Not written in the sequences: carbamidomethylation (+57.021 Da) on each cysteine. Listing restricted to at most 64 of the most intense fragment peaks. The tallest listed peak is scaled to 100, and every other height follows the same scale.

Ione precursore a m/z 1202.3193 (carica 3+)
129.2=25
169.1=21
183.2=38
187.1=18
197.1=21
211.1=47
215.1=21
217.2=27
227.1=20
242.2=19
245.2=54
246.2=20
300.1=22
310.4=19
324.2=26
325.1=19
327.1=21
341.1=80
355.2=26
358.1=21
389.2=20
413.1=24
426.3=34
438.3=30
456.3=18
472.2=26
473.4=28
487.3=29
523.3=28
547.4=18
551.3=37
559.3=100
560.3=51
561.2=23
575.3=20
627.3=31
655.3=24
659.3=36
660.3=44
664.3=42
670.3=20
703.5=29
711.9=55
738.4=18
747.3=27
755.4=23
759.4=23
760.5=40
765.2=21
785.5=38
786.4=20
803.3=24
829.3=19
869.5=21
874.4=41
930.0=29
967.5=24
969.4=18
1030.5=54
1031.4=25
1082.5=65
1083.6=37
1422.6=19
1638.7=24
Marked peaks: 559.3: y5, 660.3: y6 +T, 759.4: y7 +V, 874.4: y8 +D, 487.3: y9++ +V, 1030.5: y10 +G, 930.0: y18++, 1638.7: y31++, 215.1: b2 +IT, 456.3: b4 +LQ, 869.5: b8, 1082.5: b10 +NV, 655.3: b12++ +PE, 1422.6: b13 +N, 711.9: b13++, 760.5: b14++ +P, 242.2: y2-H2O, 197.1: b2-H2O, 738.4: b7-H2O, 187.1: a2, 300.1: a3, 1031.4: y10 isotope, 1083.6: b10 isotope
Candidates, best first:
1) ITLQN[Deamidated]GKLNVPENPIIPFIEGDGIGVDVTPAMLK picked at isotope +1: uncertain, 50%
2) ITLQNGKLN[Deamidated]VPENPIIPFIEGDGIGVDVTPAMLK picked at isotope +1: outside chance, 35%
Observed mass: 3603.936 Da (M+1 peak)

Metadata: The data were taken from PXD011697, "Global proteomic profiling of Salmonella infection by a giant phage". The sample was prepared from Salmonella phage SPN3US. Sample conditions: material: cells; medium: M9CA medium with glucose. Digestion enzyme: trypsin. Acquisition was done on Orbitrap Fusion Lumos. The fragment scans are low resolution (about ±0.5 m/z).